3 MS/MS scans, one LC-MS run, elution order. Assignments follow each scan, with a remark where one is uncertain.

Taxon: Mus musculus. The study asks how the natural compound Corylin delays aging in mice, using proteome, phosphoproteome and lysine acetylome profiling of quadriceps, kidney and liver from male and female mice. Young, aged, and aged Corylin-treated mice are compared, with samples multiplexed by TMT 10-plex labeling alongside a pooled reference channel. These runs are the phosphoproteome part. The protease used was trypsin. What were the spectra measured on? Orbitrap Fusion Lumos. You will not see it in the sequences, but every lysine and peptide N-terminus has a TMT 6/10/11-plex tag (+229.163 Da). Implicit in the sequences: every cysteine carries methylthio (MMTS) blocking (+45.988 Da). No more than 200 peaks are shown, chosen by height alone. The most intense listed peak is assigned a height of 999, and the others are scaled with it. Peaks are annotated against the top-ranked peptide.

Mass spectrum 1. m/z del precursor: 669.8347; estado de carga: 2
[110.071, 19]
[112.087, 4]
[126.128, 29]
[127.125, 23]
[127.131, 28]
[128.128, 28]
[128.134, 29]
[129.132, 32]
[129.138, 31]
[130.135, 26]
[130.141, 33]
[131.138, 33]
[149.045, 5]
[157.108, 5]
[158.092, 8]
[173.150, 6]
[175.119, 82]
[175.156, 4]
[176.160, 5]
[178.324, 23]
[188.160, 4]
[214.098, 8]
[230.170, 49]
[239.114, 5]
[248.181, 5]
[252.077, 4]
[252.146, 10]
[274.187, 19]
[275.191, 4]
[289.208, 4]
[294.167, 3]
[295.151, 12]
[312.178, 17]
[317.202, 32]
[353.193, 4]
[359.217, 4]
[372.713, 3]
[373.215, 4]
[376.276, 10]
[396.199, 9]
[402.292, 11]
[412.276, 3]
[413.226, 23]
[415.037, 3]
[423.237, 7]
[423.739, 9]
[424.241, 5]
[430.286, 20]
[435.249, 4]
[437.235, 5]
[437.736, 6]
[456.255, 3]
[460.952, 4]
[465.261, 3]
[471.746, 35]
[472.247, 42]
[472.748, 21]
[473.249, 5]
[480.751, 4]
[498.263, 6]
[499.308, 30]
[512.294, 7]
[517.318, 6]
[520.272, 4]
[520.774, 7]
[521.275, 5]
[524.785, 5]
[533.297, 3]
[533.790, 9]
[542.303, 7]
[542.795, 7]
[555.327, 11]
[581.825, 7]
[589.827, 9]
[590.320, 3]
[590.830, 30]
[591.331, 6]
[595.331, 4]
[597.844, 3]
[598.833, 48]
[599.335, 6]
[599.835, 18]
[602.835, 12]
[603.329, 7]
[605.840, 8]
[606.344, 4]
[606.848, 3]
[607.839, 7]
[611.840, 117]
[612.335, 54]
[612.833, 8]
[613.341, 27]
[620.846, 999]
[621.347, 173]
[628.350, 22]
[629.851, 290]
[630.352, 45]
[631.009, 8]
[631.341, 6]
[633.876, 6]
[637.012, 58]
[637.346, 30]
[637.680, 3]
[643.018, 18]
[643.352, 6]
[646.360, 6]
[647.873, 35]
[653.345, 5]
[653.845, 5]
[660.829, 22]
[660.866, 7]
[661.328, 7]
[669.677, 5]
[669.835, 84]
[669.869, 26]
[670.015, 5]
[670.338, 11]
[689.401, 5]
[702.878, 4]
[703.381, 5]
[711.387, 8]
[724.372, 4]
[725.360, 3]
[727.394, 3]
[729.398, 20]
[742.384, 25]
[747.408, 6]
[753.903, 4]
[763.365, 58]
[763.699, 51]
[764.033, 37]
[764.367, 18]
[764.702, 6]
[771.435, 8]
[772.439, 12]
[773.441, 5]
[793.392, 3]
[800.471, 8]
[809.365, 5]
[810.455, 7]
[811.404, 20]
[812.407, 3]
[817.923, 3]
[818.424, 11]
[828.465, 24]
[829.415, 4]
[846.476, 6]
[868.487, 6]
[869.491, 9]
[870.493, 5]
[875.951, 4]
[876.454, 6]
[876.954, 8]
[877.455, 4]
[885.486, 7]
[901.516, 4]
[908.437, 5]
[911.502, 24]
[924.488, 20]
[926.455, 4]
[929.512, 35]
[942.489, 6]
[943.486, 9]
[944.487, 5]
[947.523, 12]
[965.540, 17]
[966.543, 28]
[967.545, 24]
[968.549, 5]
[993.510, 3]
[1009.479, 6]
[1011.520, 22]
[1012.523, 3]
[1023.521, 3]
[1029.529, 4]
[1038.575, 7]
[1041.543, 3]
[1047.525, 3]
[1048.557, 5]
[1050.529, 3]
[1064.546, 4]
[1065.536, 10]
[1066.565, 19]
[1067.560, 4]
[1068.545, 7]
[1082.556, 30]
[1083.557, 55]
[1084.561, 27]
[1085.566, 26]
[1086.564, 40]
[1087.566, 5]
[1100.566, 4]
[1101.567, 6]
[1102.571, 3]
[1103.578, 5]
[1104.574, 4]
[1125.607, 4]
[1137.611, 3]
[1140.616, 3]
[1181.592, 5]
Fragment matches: 175.119 y1, 312.178 y2, 413.226 y3, 512.294 y4, 742.384 y6, 317.202 b1, 430.286 b2, 157.108 y1-H2O, 158.092 y1-NH3, 294.167 y2-H2O, 295.151 y2-NH3, 396.199 y3-NH3, 595.331 y5-H2O, 724.372 y6-H2O, 725.360 y6-NH3, 811.404 y7-H3PO4, 924.488 y8-H3PO4, 412.276 b2-H2O, 499.308 b3-H3PO4, 628.350 b4-H3PO4, 729.398 b5-H3PO4, 809.365 b5-H2O, 828.465 b6-H3PO4, 908.437 b6-H2O, 929.512 b7-H3PO4, 1009.479 b7-H2O, 1066.565 b8-H3PO4, 533.790 b8-H3PO4++, 289.208 a1, 402.292 a2, 620.846 precursor-H3PO4++, 660.829 precursor-H2O++, 669.835 precursor++, 239.114 TH internal, 110.071 imm. H, 112.087 imm. R-NH3, 230.170 whole tag, 126.128 tag reporter, 127.125 tag reporter, 127.131 tag reporter, 128.128 tag reporter, 128.134 tag reporter, 129.132 tag reporter, 129.138 tag reporter, 130.135 tag reporter, 130.141 tag reporter, 131.138 tag reporter, 621.347 precursor-H3PO4++ M+1, 661.328 precursor-H2O++ M+1, 670.338 precursor++ M+1, 812.407 y7-H3PO4 M+1, 1067.560 b8-H3PO4 M+1
Call: SLS(+79.97)ETVTHR 98%
Matched intensity: 51%
Backbone bonds with an ion: 7 of 8
Neutral mass: 1337.655 Da
Order taken from the database: E4-T5

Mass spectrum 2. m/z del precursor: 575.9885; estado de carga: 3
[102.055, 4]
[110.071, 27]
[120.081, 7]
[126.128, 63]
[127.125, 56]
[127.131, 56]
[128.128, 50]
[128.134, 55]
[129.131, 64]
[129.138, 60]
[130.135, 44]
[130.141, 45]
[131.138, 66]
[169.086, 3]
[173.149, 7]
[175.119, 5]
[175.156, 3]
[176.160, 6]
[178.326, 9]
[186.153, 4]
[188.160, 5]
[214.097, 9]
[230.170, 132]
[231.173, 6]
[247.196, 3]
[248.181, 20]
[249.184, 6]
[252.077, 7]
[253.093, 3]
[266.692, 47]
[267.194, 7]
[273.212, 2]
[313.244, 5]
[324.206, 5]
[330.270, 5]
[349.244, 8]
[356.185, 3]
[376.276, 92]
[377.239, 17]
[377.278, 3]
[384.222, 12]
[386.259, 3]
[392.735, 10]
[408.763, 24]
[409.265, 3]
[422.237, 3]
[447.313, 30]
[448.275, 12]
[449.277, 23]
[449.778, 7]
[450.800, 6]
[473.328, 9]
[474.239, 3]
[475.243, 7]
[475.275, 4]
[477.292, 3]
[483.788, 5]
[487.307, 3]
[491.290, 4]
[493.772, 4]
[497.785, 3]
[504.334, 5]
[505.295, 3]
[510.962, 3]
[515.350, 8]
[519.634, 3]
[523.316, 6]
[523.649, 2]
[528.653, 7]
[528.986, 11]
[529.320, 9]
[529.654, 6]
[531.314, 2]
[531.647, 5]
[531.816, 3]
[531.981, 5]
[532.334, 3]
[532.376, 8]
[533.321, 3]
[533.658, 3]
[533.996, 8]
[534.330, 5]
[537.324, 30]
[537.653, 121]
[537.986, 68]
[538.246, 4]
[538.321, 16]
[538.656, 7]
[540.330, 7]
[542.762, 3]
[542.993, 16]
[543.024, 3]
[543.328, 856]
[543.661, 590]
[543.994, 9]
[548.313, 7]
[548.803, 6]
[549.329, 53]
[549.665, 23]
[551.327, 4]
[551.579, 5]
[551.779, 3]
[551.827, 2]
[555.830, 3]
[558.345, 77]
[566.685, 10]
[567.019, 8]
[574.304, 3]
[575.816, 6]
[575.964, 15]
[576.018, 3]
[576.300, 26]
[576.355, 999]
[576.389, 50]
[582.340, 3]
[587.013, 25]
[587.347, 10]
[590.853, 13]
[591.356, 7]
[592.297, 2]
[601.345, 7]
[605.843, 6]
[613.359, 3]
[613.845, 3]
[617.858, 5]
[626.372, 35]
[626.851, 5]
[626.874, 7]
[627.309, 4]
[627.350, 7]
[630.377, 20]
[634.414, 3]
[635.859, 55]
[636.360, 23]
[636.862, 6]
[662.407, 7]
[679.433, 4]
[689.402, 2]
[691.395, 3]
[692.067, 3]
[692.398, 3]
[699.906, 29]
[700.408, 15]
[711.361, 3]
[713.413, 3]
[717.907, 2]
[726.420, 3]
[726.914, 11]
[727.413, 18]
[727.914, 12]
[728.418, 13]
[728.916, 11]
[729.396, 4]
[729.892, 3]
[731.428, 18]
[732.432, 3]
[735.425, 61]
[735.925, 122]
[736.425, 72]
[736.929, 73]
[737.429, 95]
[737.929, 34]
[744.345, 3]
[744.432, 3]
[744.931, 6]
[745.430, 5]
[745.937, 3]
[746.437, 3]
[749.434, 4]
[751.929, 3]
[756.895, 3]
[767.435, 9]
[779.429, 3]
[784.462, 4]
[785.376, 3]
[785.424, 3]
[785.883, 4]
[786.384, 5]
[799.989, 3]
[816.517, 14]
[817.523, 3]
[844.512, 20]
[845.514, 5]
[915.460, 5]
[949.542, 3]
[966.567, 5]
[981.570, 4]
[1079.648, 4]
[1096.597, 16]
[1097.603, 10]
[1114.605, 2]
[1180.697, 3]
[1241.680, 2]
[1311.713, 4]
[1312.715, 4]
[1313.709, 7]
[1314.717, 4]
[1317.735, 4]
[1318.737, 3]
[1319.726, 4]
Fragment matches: 376.276 y1, 532.376 y2, 266.692 y2++, 324.206 y3++, 784.462 y4, 392.735 y4++, 449.277 y5++, 377.239 b1, 448.275 b2, 662.407 b4, 515.350 y2-NH3, 630.377 y3-NH3, 767.435 y4-NH3, 384.222 y4-NH3++, 966.567 y6-H3PO4, 483.788 y6-H3PO4++, 1079.648 y7-H3PO4, 540.330 y7-H3PO4++, 1180.697 y8-H3PO4, 590.853 y8-H3PO4++, 626.372 y9-H3PO4++, 531.314 b3-H2O, 731.428 b5-H3PO4, 844.512 b6-H3PO4, 981.570 b7-H3PO4, 491.290 b7-H3PO4++, 1096.597 b8-H3PO4, 548.803 b8-H3PO4++, 626.851 b9-H3PO4++, 349.244 a1, 634.414 a4, 543.328 precursor-H3PO4+++, 253.093 HD internal, 110.071 imm. H, 120.081 imm. F, 230.170 whole tag, 126.128 tag reporter, 127.125 tag reporter, 127.131 tag reporter, 128.128 tag reporter, 128.134 tag reporter, 129.131 tag reporter, 129.138 tag reporter, 130.135 tag reporter, 130.141 tag reporter, 131.138 tag reporter, 231.173 whole tag M+1, 267.194 y2++ M+1, 377.278 y1 M+1, 449.778 y5++ M+1, 543.661 precursor-H3PO4+++ M+1, 543.994 precursor-H3PO4+++ M+2, 591.356 y8-H3PO4++ M+1, 626.874 y9-H3PO4++ M+1, 627.350 b9-H3PO4++ M+1, 732.432 b5-H3PO4 M+1, 845.514 b6-H3PO4 M+1, 1097.603 b8-H3PO4 M+1
Call: FATLS(+79.97)LHDRK 80%; or FAT(+79.97)LSLHDRK 20%
The peaks do not settle the modification site.
Neutral mass: 1724.944 Da

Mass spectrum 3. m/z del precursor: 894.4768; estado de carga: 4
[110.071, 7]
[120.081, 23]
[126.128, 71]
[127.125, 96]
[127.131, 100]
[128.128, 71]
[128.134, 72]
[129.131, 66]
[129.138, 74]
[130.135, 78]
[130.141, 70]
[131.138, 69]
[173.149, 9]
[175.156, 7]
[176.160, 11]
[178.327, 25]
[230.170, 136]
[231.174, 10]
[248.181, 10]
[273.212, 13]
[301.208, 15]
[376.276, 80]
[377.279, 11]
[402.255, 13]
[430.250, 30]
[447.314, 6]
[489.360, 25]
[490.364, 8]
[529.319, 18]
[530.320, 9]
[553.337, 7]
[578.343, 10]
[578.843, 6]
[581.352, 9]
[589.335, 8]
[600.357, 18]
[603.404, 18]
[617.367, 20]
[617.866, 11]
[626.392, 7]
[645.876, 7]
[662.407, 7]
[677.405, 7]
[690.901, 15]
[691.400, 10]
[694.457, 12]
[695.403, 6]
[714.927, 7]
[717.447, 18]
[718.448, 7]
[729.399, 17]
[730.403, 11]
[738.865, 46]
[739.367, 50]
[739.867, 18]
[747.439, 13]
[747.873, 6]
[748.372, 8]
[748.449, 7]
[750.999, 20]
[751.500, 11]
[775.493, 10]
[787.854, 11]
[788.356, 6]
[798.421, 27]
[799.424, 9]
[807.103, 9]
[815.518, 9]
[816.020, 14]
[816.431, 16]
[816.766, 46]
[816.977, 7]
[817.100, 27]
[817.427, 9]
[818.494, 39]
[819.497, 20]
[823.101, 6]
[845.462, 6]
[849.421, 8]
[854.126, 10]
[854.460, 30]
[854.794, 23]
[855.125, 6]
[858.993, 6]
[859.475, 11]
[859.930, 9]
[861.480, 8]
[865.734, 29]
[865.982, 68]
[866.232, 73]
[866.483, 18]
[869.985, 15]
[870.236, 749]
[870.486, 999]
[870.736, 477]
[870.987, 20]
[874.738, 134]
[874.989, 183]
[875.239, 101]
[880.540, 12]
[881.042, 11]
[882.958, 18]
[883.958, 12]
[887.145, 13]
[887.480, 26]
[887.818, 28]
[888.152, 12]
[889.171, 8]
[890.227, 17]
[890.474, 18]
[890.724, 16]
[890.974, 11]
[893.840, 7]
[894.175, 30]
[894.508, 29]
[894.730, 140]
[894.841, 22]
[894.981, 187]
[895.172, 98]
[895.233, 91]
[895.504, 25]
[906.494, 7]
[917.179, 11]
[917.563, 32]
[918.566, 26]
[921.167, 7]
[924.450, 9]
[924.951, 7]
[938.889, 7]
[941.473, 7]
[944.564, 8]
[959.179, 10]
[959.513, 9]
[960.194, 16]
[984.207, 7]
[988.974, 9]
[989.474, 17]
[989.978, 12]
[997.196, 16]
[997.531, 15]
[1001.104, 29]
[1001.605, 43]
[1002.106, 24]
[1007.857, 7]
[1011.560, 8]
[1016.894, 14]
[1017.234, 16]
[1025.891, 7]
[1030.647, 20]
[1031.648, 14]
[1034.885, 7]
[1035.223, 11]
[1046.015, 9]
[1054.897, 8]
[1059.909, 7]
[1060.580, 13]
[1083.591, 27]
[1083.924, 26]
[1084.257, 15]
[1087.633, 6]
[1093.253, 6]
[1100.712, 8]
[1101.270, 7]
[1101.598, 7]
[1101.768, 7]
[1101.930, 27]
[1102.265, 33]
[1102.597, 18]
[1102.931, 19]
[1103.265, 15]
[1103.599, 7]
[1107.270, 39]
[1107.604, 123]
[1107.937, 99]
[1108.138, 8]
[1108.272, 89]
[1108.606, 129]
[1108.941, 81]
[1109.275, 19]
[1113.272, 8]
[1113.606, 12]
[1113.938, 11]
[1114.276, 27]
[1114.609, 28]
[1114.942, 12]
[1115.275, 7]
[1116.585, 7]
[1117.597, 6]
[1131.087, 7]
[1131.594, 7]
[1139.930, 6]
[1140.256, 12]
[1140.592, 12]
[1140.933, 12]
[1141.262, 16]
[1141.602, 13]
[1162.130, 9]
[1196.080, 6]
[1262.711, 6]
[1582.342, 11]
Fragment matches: 376.276 y1, 489.360 y2, 603.404 y3, 717.447 y4, 818.494 y5, 917.563 y6, 1030.647 y7, 694.457 y8++, 750.999 y9++, 815.518 y10++, 944.564 y12++, 1001.104 y13++, 301.208 b1, 430.250 b2, 529.319 b3, 600.357 b4, 729.399 b5, 787.854 b10++, 798.421 b6-H3PO4, 578.343 b7-H3PO4++, 738.865 b10-H3PO4++, 859.930 b12-H3PO4++, 924.450 b13-H3PO4++, 988.974 b14-H3PO4++, 273.212 a1, 402.255 a2, 869.985 precursor-H3PO4++++, 890.227 precursor-NH3++++, 230.170 whole tag, 126.128 tag reporter, 127.125 tag reporter, 127.131 tag reporter, 128.128 tag reporter, 128.134 tag reporter, 129.131 tag reporter, 129.138 tag reporter, 130.135 tag reporter, 130.141 tag reporter, 131.138 tag reporter, 231.174 whole tag M+1, 377.279 y1 M+1, 490.364 y2 M+1, 530.320 b3 M+1, 578.843 b7-H3PO4++ M+1, 718.448 y4 M+1, 730.403 b5 M+1, 739.367 b10-H3PO4++ M+1, 739.867 b10-H3PO4++ M+2, 751.500 y9++ M+1, 788.356 b10++ M+1, 799.424 b6-H3PO4 M+1, 816.020 y10++ M+1, 819.497 y5 M+1, 890.474 precursor-NH3++++ M+1, 890.724 precursor-NH3++++ M+2, 890.974 precursor-NH3++++ M+3, 918.566 y6 M+1, 924.951 b13-H3PO4++ M+1, 989.474 b14-H3PO4++ M+1, 989.978 b14-H3PO4++ M+2, 1001.605 y13++ M+1, 1002.106 y13++ M+2, 1031.648 y7 M+1
Call: AEVAES(+79.97)KCGDLEEELKIVTNNLK 90%
Matched intensity: 26%
Backbone bonds with an ion: 17 of 22
Neutral mass: 3573.878 Da
Order taken from the database: S6-D10